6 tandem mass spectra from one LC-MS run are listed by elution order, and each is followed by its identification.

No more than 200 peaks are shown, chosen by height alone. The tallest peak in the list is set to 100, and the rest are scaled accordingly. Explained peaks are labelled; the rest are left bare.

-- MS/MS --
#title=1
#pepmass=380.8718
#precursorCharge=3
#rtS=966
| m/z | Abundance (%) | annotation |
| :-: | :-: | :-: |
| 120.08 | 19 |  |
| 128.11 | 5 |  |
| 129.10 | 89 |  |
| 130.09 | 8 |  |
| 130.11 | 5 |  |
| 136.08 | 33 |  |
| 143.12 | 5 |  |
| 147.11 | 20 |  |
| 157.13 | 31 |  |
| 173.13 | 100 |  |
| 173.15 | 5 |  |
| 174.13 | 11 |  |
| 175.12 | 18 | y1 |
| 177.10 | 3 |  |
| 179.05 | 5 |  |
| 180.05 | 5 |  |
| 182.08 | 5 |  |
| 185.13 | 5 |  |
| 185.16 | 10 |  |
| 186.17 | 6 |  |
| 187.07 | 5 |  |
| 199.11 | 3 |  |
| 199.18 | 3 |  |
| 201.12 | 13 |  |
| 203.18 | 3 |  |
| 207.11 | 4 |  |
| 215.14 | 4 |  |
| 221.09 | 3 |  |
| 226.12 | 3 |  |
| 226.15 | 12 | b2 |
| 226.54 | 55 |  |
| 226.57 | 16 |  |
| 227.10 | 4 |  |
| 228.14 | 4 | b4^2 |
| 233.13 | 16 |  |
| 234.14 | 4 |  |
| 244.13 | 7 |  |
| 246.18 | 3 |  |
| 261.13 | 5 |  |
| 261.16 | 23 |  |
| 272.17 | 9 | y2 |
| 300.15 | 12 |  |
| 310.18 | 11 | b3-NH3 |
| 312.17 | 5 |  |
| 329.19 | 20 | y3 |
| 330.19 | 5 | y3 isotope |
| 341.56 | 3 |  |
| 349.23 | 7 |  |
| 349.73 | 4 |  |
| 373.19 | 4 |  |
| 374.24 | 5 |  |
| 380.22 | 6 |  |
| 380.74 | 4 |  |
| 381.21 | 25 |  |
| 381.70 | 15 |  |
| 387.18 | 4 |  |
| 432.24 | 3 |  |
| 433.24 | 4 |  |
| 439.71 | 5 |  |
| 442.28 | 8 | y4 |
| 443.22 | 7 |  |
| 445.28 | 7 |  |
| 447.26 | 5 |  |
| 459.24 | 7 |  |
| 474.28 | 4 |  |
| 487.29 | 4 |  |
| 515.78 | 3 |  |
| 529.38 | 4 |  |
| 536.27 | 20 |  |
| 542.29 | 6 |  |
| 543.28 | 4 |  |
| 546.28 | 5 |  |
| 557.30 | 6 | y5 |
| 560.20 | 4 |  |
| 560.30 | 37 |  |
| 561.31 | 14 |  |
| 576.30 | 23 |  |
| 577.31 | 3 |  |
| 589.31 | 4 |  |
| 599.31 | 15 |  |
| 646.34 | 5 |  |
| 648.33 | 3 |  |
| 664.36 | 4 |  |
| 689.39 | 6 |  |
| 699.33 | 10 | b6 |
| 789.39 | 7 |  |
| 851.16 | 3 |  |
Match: KPTQEDLGPR - high
PTMs: none | Intensity explained: 11% | Residues the ladder does not order: K1-P2, T3-Q4

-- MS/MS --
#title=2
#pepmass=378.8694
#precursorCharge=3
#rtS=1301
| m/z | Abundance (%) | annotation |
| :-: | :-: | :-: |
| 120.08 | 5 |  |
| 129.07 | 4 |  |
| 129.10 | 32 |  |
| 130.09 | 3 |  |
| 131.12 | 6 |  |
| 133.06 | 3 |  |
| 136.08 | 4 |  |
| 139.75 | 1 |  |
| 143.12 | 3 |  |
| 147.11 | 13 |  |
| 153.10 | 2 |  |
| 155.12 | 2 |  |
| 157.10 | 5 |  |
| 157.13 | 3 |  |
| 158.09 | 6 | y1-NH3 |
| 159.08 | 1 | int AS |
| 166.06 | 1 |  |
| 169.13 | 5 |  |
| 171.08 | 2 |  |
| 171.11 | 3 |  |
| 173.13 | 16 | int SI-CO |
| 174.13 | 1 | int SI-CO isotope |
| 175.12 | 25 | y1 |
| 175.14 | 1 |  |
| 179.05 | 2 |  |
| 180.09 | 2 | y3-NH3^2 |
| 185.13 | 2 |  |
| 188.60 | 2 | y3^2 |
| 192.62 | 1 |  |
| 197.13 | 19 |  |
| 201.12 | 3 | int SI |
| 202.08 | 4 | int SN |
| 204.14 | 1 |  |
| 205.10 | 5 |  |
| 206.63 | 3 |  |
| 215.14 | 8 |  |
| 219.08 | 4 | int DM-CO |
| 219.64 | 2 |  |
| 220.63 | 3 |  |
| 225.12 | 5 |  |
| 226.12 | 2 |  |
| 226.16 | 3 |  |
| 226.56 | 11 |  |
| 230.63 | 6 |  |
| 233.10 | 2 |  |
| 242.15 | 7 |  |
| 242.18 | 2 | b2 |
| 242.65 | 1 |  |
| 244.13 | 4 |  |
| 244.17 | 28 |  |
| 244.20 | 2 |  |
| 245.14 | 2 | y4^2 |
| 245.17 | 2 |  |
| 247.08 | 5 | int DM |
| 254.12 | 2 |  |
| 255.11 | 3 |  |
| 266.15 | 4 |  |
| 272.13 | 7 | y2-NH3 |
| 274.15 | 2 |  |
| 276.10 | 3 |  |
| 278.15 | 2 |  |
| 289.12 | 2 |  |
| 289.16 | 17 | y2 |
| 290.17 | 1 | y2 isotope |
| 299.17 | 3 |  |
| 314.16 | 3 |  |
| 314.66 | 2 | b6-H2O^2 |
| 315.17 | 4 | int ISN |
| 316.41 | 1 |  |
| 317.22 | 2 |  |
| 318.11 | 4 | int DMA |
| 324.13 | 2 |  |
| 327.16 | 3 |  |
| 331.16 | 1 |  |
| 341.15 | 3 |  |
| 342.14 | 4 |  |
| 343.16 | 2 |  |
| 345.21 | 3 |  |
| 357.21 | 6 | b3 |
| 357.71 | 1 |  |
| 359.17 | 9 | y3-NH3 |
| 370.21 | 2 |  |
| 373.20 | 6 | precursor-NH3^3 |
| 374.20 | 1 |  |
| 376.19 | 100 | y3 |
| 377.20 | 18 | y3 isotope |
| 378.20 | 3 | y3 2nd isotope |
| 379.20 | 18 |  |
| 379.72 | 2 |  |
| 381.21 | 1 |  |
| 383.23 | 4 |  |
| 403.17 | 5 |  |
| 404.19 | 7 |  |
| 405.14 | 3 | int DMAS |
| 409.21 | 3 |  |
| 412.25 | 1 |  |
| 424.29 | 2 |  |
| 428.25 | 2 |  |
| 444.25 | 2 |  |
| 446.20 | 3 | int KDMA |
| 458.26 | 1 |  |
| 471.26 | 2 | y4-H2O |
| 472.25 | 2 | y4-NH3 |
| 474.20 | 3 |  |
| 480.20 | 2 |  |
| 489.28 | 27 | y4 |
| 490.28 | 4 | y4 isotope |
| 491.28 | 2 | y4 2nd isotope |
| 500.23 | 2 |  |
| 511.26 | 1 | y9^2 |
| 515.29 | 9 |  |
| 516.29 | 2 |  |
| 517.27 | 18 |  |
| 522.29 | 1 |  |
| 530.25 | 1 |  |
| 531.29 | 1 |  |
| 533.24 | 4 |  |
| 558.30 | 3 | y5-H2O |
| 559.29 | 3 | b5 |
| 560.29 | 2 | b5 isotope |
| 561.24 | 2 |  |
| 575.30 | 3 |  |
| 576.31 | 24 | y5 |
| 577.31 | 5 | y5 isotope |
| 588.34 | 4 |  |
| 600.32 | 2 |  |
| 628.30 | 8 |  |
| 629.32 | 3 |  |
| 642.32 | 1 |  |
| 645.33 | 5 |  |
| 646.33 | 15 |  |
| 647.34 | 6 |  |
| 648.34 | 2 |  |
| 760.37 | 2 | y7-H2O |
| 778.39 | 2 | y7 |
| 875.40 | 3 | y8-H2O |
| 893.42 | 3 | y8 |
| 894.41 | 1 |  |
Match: IKDMASISNR - very high
PTMs: none | Intensity explained: 45% | Residues the ladder does not order: M4-A5

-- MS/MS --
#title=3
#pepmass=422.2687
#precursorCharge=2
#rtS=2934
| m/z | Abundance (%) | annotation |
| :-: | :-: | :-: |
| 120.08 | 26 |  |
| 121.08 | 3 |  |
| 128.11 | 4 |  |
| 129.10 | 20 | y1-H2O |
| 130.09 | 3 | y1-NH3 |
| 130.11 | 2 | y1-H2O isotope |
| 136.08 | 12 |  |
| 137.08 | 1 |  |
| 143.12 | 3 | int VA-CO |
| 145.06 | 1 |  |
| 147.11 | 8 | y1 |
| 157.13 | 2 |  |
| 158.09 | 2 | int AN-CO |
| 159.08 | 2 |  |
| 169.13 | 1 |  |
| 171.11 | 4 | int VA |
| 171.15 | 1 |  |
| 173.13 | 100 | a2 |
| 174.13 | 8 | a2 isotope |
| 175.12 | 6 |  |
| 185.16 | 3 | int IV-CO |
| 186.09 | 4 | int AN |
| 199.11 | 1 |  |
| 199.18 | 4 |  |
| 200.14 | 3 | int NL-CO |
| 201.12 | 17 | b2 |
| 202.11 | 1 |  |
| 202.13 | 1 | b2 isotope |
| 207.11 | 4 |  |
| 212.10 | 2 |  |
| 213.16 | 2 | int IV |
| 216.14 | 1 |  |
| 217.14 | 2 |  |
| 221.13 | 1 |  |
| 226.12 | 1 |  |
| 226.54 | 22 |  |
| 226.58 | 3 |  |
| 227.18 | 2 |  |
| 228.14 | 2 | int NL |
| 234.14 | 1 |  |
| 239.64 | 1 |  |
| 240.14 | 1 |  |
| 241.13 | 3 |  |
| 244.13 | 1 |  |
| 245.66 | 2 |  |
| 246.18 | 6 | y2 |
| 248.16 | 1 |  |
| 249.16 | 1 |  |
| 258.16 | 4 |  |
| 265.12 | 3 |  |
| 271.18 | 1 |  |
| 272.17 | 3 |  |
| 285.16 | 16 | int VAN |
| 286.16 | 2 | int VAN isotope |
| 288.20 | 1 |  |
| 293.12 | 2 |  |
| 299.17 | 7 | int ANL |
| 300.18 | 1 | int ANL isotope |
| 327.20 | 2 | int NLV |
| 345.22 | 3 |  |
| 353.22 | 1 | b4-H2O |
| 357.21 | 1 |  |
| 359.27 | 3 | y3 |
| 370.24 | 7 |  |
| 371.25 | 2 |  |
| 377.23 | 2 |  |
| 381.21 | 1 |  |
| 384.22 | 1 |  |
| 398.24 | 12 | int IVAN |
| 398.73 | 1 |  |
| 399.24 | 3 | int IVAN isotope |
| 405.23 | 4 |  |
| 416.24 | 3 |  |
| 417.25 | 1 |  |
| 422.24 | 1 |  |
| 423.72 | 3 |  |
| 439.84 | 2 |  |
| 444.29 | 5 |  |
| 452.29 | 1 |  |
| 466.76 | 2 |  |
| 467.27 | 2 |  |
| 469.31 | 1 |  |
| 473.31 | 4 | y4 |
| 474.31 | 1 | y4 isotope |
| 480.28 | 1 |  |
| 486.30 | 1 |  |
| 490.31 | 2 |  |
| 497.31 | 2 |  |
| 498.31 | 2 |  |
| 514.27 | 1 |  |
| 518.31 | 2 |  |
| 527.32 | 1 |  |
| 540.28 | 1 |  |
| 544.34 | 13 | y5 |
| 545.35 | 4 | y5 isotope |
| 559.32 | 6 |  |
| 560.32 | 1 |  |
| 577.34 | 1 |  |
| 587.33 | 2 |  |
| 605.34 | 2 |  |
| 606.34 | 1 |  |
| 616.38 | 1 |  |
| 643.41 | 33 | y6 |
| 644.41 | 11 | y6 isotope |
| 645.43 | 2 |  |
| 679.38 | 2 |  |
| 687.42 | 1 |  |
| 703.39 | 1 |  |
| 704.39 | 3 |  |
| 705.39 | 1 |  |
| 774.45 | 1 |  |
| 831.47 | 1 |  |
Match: SIVANLVK - very high
PTMs: none | Intensity explained: 59% | Residues the ladder does not order: S1-I2

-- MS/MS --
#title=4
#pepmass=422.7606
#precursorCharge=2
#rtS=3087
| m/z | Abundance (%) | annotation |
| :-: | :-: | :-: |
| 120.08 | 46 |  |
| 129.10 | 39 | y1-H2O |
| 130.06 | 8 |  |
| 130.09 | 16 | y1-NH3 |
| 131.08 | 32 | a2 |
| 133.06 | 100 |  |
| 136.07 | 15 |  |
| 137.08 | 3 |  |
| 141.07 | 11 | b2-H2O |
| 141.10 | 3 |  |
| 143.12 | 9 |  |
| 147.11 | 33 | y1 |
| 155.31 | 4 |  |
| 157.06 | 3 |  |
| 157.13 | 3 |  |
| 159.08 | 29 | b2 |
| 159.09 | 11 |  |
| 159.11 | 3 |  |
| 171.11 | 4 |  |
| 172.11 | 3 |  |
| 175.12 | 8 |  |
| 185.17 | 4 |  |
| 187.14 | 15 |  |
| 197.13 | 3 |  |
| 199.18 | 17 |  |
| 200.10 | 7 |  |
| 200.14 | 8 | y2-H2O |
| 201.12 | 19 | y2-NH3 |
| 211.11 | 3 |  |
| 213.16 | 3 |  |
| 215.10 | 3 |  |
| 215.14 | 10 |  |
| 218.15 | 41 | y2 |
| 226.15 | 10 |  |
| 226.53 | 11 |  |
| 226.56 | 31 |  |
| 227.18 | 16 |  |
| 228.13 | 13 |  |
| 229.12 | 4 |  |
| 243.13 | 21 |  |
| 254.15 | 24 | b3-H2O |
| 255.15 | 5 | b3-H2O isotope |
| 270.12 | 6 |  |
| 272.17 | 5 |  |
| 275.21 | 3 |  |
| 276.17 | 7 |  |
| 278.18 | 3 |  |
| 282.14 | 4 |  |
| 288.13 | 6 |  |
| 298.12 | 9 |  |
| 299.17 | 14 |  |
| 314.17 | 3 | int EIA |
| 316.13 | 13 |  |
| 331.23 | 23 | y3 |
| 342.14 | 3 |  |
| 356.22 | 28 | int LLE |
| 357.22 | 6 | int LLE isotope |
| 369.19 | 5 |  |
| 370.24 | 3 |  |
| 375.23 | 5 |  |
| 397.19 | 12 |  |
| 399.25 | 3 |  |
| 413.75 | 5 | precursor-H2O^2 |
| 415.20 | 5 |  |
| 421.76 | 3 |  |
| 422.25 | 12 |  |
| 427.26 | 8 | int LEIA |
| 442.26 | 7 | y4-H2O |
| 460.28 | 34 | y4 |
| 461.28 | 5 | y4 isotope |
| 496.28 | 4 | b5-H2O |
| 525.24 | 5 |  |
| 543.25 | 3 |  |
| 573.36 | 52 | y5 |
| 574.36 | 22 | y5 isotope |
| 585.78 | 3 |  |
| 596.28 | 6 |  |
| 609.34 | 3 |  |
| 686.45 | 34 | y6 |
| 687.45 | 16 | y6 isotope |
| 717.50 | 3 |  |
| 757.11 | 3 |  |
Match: GTLLEIAK - very high
PTMs: none | Intensity explained: 48% | Residues the ladder does not order: G1-T2

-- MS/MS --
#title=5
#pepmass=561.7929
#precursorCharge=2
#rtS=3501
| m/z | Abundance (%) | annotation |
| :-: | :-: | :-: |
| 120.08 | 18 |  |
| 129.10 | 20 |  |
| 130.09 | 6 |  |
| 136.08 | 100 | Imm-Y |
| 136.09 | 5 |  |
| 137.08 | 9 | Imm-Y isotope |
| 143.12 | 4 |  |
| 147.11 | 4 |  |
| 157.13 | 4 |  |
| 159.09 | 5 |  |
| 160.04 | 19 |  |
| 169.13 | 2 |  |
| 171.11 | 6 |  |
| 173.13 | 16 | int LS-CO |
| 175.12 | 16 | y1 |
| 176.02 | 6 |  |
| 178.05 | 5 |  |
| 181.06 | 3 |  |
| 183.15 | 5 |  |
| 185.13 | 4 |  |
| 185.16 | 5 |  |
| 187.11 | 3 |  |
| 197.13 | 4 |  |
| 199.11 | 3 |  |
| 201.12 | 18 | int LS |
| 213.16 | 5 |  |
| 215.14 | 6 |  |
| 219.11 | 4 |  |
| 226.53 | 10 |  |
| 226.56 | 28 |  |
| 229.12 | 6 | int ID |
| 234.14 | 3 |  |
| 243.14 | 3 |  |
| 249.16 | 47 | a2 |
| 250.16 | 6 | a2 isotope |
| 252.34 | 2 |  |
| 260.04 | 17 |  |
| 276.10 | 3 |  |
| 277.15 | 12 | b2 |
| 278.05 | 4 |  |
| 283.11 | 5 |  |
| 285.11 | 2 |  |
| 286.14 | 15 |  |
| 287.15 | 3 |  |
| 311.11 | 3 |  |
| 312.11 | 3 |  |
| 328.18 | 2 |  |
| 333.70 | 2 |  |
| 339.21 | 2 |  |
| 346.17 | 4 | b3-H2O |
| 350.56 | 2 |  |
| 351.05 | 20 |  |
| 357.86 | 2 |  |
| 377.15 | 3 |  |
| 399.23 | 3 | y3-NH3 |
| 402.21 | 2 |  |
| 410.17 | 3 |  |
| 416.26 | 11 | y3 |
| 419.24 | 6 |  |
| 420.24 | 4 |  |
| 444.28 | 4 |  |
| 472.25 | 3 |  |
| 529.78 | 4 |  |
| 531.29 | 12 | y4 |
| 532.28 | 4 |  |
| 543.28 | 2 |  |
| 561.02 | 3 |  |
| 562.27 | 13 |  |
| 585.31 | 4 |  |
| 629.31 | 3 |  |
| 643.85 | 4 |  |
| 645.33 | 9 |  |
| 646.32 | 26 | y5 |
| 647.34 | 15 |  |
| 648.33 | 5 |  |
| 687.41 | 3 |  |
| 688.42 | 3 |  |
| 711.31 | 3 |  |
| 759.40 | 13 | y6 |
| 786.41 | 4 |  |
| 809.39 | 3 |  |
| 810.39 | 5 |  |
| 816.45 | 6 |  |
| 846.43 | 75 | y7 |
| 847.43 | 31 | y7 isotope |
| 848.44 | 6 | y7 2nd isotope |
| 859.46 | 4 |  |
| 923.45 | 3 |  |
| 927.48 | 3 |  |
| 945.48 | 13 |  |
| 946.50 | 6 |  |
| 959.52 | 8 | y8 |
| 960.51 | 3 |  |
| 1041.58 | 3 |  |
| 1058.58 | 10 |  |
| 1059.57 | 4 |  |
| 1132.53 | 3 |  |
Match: YLSIDDIQR - very high
PTMs: none | Intensity explained: 48% | Residues the ladder does not order: I7-Q8
Apparently also in the isolation window: IGDIVEIEESRPLSK [z=3] - 147.11 y1 | 171.11 b2 | 234.14 y2 | 286.14 b3 | 444.28 y4 | 687.41 y6 | 816.45 y7 | 1058.58 y9

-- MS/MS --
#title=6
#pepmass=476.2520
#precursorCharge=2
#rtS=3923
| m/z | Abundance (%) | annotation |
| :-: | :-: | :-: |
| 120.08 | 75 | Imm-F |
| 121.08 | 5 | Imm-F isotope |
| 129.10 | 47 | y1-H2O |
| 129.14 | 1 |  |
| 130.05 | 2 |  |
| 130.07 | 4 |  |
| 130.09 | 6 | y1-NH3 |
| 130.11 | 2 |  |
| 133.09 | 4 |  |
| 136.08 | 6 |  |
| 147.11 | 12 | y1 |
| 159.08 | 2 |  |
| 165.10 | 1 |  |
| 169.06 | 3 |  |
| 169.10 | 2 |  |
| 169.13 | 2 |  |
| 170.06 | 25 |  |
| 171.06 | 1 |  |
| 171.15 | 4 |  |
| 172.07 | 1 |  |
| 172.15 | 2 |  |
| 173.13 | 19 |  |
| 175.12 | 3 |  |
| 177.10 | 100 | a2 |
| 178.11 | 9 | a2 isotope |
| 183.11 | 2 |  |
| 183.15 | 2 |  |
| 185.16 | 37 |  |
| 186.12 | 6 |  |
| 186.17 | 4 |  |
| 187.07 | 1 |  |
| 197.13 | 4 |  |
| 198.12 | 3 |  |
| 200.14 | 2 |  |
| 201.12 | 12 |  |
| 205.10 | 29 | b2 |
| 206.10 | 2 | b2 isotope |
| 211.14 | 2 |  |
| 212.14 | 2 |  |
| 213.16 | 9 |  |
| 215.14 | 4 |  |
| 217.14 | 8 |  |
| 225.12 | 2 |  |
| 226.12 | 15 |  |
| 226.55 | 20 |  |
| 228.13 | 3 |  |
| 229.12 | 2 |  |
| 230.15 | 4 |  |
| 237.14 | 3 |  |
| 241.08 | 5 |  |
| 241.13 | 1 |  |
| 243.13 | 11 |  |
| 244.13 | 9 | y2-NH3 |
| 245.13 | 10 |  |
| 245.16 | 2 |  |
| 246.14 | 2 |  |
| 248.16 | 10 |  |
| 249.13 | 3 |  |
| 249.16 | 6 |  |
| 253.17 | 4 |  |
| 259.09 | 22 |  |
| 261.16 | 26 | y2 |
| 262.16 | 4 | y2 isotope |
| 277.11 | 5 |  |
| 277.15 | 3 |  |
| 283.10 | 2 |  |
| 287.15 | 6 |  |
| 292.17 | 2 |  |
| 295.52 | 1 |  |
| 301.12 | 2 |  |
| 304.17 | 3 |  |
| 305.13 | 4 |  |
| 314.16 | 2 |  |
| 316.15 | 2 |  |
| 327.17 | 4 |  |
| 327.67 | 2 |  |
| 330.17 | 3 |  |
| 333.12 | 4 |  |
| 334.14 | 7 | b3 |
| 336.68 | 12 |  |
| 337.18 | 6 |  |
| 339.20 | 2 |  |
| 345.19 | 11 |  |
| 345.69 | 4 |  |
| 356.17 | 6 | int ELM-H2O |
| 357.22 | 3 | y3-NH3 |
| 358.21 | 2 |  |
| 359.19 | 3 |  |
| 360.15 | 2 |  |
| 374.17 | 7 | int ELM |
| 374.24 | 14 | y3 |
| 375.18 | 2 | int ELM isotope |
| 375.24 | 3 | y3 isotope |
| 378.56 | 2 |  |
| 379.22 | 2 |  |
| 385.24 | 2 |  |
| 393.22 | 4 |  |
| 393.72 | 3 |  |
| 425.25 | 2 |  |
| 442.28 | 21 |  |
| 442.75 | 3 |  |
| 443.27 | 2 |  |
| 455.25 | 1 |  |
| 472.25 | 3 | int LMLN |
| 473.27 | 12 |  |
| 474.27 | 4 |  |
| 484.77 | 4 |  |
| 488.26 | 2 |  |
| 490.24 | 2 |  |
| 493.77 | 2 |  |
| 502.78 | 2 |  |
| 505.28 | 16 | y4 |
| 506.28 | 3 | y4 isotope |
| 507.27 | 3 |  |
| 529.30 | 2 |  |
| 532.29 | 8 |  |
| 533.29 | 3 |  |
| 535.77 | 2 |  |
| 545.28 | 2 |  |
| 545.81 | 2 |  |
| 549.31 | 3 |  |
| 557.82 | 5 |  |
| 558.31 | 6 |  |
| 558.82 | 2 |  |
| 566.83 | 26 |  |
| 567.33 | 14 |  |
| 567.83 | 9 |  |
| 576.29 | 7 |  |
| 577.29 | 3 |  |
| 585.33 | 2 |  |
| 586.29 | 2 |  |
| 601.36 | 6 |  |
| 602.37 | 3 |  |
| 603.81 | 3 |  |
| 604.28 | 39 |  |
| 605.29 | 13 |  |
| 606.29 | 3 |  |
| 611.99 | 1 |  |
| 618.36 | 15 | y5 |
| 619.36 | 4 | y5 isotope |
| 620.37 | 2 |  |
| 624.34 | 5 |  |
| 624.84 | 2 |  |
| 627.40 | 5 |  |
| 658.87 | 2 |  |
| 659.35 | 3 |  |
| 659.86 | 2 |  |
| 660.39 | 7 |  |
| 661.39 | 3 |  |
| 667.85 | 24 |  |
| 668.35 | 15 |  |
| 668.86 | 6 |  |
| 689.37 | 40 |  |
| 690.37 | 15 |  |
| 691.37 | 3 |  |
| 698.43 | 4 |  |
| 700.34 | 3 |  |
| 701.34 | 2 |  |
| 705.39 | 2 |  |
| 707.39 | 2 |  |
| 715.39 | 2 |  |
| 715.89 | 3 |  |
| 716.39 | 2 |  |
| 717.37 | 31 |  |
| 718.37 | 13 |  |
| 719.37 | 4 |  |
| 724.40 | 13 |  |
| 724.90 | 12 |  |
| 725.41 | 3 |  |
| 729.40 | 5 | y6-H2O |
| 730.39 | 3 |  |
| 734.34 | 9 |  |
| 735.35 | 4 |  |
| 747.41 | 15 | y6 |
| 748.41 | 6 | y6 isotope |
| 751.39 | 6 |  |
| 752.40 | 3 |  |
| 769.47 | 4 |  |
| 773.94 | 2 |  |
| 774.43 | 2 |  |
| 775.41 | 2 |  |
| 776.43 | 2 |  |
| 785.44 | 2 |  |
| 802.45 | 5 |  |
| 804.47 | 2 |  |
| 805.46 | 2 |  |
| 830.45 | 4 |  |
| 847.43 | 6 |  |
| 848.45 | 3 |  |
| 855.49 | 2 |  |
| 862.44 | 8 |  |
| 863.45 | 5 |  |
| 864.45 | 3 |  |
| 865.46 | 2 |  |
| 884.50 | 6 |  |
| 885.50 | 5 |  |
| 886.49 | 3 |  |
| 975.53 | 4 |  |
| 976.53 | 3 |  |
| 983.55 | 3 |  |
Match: GFELMLNK - very high
PTMs: none | Intensity explained: 31% | Residues the ladder does not order: G1-F2

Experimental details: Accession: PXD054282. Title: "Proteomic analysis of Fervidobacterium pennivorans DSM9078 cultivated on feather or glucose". The sample was prepared from Fervidobacterium pennivorans DSM 9078. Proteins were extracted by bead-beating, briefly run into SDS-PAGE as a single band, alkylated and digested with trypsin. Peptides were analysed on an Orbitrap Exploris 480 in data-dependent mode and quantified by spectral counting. Experimental condition: strain: DSM 9078; genome: CP003260. The proteins had been digested by trypsin. Instrument | Orbitrap Exploris 480.